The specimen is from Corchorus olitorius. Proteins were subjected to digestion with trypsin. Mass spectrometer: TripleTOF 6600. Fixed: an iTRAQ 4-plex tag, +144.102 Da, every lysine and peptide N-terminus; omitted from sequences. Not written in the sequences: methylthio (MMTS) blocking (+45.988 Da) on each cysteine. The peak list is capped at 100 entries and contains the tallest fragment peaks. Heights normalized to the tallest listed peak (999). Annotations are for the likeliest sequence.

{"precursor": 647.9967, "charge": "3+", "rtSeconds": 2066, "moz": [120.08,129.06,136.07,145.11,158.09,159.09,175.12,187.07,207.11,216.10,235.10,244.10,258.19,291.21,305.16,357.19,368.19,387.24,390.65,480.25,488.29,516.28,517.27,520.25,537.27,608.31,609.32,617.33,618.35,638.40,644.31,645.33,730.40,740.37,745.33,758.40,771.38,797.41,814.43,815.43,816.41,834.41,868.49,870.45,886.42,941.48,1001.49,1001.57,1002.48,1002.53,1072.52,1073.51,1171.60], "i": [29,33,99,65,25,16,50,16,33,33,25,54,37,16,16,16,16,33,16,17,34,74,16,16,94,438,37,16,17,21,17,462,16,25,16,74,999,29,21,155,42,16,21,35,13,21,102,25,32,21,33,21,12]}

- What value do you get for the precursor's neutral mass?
  1940.968 Da. Working: subtract the proton mass 1.00728 from the m/z, then multiply by 3.

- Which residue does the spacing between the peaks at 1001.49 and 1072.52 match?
  With a residue mass of 71.04, alanine (A) matches the gap of 71.03.

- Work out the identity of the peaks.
  175.12: y1 +R, 480.25: y4 +ASF, 537.27: y5 +G, 608.31: y6 +A, 771.38: y7 +Y, 870.45: y8 +V, 941.48: y9 +A, 258.19: b1 +I, 387.24: b2 +E, 516.28: b3 +E, 645.33: b4 +E, 758.40: b5 +L, 815.43: b6 +G, 1001.49: b8 +AD, 1072.52: b9 +A, 1171.60: b10 +V, 158.09: y1-NH3, 305.16: y2-NH3, 520.25: y5-NH3, 797.41: b6-H2O, 488.29: a3, 617.33: a4, 129.06: int GA, 187.07: int AD, 136.07: Imm-Y, 145.11: cleaved tag

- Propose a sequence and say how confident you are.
  #1 IEEELGADAVYAGASFR | 0.99

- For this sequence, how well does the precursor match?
  m/z calculated: 647.9940. Resulting error: +4.2 ppm.

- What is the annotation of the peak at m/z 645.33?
  Ion: b4. m/z: 645.33. Corresponds to the first 4 residues (IEEE), charge 1+.